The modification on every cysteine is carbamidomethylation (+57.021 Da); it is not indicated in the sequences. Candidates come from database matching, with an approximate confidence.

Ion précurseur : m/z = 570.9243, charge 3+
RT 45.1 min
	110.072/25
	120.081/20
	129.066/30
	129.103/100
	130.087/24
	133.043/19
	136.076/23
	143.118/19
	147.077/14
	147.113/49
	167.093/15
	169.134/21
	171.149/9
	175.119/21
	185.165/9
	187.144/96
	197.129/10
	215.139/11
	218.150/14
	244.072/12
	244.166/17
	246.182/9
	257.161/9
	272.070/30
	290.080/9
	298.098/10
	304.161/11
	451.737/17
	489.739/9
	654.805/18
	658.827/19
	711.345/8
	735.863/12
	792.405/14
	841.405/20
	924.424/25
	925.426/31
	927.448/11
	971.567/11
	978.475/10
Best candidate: ECIGICHSSTSFNAK
Confidence: highly likely
Next best: none in contention
Precursor mass error: +0.5 ppm
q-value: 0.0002
Protein match: Hemocytin (GEV33_003675, A0A8J6HI03)
Fragment annotation:
	110.072/25 [Imm-H]
	120.081/20 [Imm-F]
	129.066/30 [unassigned]
	129.103/100 [y1-18]
	130.087/24 [y1-17]
	133.043/19 [Imm-C(cam)]
	136.076/23 [unassigned]
	143.118/19 [unassigned]
	147.077/14 [unassigned]
	147.113/49 [y1]
	167.093/15 [unassigned]
	169.134/21 [unassigned]
	171.149/9 [unassigned]
	175.119/21 [unassigned]
	185.165/9 [unassigned]
	187.144/96 [unassigned]
	197.129/10 [unassigned]
	215.139/11 [unassigned]
	218.150/14 [y2]
	244.072/12 [unassigned]
	244.166/17 [unassigned]
	246.182/9 [unassigned]
	257.161/9 [unassigned]
	272.070/30 [b2-18]
	290.080/9 [b2]
	298.098/10 [unassigned]
	304.161/11 [unassigned]
	451.737/17 [unassigned]
	489.739/9 [y9^2+]
	654.805/18 [y12^2+]
	658.827/19 [unassigned]
	711.345/8 [y13^2+]
	735.863/12 [unassigned]
	792.405/14 [unassigned]
	841.405/20 [y8]
	924.424/25 [unassigned]
	925.426/31 [unassigned]
	927.448/11 [unassigned]
	971.567/11 [unassigned]
	978.475/10 [y9]

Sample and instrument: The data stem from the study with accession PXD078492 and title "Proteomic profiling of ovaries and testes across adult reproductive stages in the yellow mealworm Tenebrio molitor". Material from Tenebrio molitor was analysed. Gonad proteins digested to peptides; EASY-nLC 1200 with C18 trap and 15 cm analytical column, 120-min gradient, Q Exactive HF, data-dependent acquisition. Conditions of this sample: material: ovary; time: 1 days post-eclosion. Digestion: trypsin. Acquired on Q Exactive HF with HCD.